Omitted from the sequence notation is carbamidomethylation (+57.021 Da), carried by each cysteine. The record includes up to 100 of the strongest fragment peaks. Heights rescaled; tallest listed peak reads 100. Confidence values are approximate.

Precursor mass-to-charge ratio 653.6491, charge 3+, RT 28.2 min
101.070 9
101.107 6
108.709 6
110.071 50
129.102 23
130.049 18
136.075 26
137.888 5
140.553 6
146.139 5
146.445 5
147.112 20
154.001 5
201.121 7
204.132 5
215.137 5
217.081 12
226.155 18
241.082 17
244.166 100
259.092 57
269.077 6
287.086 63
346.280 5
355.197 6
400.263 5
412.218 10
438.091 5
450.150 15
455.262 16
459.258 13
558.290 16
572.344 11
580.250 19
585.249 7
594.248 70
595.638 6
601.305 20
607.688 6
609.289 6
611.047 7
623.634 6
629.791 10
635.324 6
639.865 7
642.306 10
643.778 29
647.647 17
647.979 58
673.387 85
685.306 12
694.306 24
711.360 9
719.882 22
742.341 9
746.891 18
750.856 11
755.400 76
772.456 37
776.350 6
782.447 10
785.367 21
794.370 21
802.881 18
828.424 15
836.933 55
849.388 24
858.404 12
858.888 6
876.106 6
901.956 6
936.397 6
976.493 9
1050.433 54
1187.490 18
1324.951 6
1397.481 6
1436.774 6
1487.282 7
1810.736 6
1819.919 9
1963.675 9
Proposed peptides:
#1 [Acetyl]-DEYACRVNHVTLSQPK, 99%
Mods: acetylation on the N-terminus; Elemental formula: C83H131N25O28S; Theoretical neutral mass: 1957.9316 Da; Error: -3.1 ppm; Backbone bonds with an ion: 14 of 15; Protein match: Beta-2-microglobulin (B2M, P61769); Taxon: Homo sapiens; Neutral mass: 1957.925 Da; Order not fixed by the main ion series: R6-V7
Annotation:
m/z 101.070: imm. Q
m/z 101.107: imm. K
m/z 110.071: imm. H
m/z 129.102: y1-H2O
m/z 130.049: a1
m/z 136.075: imm. Y
m/z 147.112: y1
m/z 201.121: int VT
m/z 215.137: int TL
m/z 226.155: y2-H2O
m/z 244.166: y2
m/z 259.092: a2
m/z 269.077: b2-H2O
m/z 287.086: b2
m/z 355.197: y3-NH3
m/z 450.150: b3
m/z 455.262: y8^2+
m/z 459.258: y4
m/z 558.290: y14^3+
m/z 572.344: y5
m/z 585.249: b9-H2O^2+
m/z 594.248: b9^2+
m/z 601.305: y15^3+
m/z 639.865: y11^2+
m/z 643.778: b10^2+
m/z 647.647: precursor-H2O^3+
m/z 647.979: precursor-NH3^3+
m/z 673.387: y6
m/z 685.306: b11-H2O^2+
m/z 694.306: b11^2+
m/z 711.360: y12-NH3^2+
m/z 719.882: y12^2+
m/z 742.341: b12-NH3^2+
m/z 746.891: y13-NH3^2+
m/z 750.856: b12^2+
m/z 755.400: y13^2+
m/z 772.456: y7
m/z 785.367: b13-H2O^2+
m/z 794.370: b13^2+
m/z 828.424: y14-NH3^2+
m/z 836.933: y14^2+
m/z 849.388: b14-H2O^2+
m/z 858.404: b14^2+
m/z 936.397: b7
m/z 1050.433: b8
m/z 1187.490: b9

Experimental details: The biological material was derived from Homo sapiens. The protease used was trypsin. The method of fragmentation was HCD.